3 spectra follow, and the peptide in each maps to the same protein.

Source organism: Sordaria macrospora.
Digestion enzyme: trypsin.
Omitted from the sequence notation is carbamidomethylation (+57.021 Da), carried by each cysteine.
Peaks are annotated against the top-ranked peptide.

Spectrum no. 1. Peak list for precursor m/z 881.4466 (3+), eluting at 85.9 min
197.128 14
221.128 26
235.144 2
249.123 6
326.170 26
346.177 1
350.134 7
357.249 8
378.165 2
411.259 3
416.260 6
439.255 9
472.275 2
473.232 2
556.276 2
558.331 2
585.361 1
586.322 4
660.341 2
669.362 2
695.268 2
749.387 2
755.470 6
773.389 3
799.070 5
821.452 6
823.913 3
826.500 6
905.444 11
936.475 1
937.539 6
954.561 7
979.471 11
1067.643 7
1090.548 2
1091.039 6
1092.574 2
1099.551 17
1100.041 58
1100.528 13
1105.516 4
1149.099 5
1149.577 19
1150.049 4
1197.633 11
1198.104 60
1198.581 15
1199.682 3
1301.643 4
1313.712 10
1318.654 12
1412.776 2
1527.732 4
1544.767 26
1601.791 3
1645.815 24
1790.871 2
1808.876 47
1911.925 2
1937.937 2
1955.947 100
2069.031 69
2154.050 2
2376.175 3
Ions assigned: 416.260 y4 | 821.452 y7 | 936.475 y8 | 1092.574 y9 | 1544.767 y13 | 1645.815 y14 | 1808.876 y15 | 1955.947 y16 | 2069.031 y17 | 1099.551 y18++ | 249.123 b2 | 346.177 b3 | 1301.643 y11-NH3 | 1527.732 y13-NH3 | 1790.871 y15-H2O | 1937.937 y16-H2O | 2376.175 y20-H2O | 556.276 b5-H2O | 669.362 b6-H2O | 1105.516 b18-NH3++ | 221.128 a2 | 197.128 PV internal | 326.170 PVE internal | 439.255 PVEI internal | 586.322 PVEIF internal | 749.387 PVEIFY internal
Peptide: TFPVEIFYTPEPERDYLEAAVR (99%)
Apparently also in the isolation window: GEYVDMIQAGILDPLK, charge 2, m/z 881.46; its peaks: 350.134 b3 | 357.249 y3 | 472.275 y4 | 585.361 y5 | 695.268 b6 | 755.470 y7 | 826.500 y8 | 954.561 y9 | 1067.643 y10 | 1313.712 y12 | 1412.776 y13

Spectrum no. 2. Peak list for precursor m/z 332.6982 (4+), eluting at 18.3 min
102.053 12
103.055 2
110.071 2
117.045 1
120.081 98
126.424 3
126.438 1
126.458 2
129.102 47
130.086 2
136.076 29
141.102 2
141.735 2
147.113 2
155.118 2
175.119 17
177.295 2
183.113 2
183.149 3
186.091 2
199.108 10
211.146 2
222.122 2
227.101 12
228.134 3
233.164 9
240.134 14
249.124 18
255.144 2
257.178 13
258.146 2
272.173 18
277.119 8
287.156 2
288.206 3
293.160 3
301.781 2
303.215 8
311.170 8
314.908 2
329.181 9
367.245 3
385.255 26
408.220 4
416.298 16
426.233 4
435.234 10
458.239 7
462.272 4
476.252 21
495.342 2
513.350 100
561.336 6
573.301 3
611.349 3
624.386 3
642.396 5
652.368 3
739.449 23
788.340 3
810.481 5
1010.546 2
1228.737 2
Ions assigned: 147.113 y1 | 303.215 y2 | 416.298 y3 | 513.350 y4 | 257.178 y4++ | 642.396 y5 | 739.449 y6 | 810.481 y7 | 408.220 b7++ | 129.102 y1-H2O | 130.086 y1-NH3 | 495.342 y4-H2O | 624.386 y5-H2O | 233.164 a2 | 183.149 PL-CO internal | 199.108 PE-CO internal | 211.146 PL internal | 227.101 PE internal | 240.134 EK-H2O internal | 249.124 FE-CO internal | 258.146 EK internal | 277.119 FE internal | 311.170 EKA-H2O internal | 329.181 EKA internal | 367.245 PLR internal | 426.233 EKAP internal | 476.252 FEKA internal | 120.081 imm(F)
Peptide: IFEKAPEPLRK (99%)

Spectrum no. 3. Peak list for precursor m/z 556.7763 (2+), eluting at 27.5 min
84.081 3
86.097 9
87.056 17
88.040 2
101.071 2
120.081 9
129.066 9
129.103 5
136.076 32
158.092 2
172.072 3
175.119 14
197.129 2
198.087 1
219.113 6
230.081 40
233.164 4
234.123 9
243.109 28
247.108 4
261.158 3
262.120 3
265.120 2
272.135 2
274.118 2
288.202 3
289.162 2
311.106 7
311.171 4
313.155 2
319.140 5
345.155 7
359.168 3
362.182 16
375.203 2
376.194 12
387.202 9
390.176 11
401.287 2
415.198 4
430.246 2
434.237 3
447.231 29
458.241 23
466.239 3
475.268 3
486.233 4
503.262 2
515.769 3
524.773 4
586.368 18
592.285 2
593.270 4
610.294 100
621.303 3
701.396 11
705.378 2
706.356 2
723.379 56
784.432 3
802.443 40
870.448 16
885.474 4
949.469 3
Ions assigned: 175.119 y1 | 288.202 y2 | 401.287 y3 | 586.368 y5 | 701.396 y6 | 802.443 y7 | 311.106 b2 | 158.092 y1-NH3 | 784.432 y7-H2O | 885.474 y8-CH4SO | 466.239 y8-H2O++ | 247.108 b2-CH4SO | 524.773 precursor-CH4SO++ | 86.097 imm(L/I) | 88.040 imm(D) | 101.071 imm(Q) | 136.076 imm(Y)
Peptide: YM[Oxidation]TDGQLLR (99%)

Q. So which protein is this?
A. RNA helicase (SMACR_02354, A0A8S8ZYB8).

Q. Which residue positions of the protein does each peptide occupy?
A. YMTDGQLLR (203-211), TFPVEIFYTPEPERDYLEAAVR (284-305), IFEKAPEPLRK (369-379).

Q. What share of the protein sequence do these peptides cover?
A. Coverage by residue: 42 of 846 (5%).